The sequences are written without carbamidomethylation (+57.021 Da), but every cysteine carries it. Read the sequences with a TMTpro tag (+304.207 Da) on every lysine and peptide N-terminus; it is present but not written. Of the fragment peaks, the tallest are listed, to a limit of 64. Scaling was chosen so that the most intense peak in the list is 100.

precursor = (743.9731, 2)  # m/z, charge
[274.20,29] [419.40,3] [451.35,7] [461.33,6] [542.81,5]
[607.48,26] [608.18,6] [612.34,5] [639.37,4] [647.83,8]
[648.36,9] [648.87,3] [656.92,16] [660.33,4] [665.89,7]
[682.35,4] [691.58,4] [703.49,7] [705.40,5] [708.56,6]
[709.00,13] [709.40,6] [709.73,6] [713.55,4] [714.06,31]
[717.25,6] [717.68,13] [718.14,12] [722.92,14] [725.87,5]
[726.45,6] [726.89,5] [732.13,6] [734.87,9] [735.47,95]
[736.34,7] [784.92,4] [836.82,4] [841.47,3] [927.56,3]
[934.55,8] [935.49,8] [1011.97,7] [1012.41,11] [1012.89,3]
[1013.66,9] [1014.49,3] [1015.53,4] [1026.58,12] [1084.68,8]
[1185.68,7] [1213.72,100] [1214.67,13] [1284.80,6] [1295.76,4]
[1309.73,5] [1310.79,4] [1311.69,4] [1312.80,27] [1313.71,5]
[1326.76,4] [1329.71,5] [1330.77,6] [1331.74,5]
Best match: RVVQLLAEVR (fairly high)
Molecular formula: C60[13C]7H120N18[15N]2O17
Calculated monoisotopic mass: 1485.9316 Da
Precursor mass error: +0.0 ppm
Intensity explained: 42%
Bonds covered: 6 of 9
Protein match: Diaminopimelate decarboxylase (lysA, A0A291QFJ8)
Residues: 254-263
Residues whose order the peaks leave open: V3-L6
Labelled peaks:
[274.20,29] [y2] [419.40,3] [?] [451.35,7] [?] [461.33,6] [b1] [542.81,5] [?]
[607.48,26] [b8(2+)] [608.18,6] [?] [612.34,5] [?] [639.37,4] [?] [647.83,8] [?]
[648.36,9] [?] [648.87,3] [?] [656.92,16] [b9(2+)] [660.33,4] [?] [665.89,7] [?]
[682.35,4] [y6-H2O] [691.58,4] [?] [703.49,7] [?] [705.40,5] [?] [708.56,6] [?]
[709.00,13] [?] [709.40,6] [?] [709.73,6] [?] [713.55,4] [?] [714.06,31] [?]
[717.25,6] [?] [717.68,13] [?] [718.14,12] [?] [722.92,14] [?] [725.87,5] [?]
[726.45,6] [?] [726.89,5] [?] [732.13,6] [?] [734.87,9] [precursor-H2O(2+)] [735.47,95] [?]
[736.34,7] [?] [784.92,4] [?] [836.82,4] [?] [841.47,3] [?] [927.56,3] [y8]
[934.55,8] [?] [935.49,8] [?] [1011.97,7] [?] [1012.41,11] [?] [1012.89,3] [?]
[1013.66,9] [b6] [1014.49,3] [b6 M+1] [1015.53,4] [?] [1026.58,12] [y9] [1084.68,8] [b7]
[1185.68,7] [a8] [1213.72,100] [b8] [1214.67,13] [b8 M+1] [1284.80,6] [a9] [1295.76,4] [b9-NH3]
[1309.73,5] [?] [1310.79,4] [?] [1311.69,4] [?] [1312.80,27] [b9] [1313.71,5] [b9 M+1]
[1326.76,4] [?] [1329.71,5] [?] [1330.77,6] [?] [1331.74,5] [?]

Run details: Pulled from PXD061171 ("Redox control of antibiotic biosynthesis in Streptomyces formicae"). Taxon: Streptomyces formicae. Recorded for this sample: material: whole-cell biomass; medium: SFM agar; time: 5 days growth. Peptides were produced with trypsin as the protease. Tandem mass spectra were obtained on Orbitrap Eclipse by means of CID fragmentation. Fragment m/z values are accurate only to about 0.5.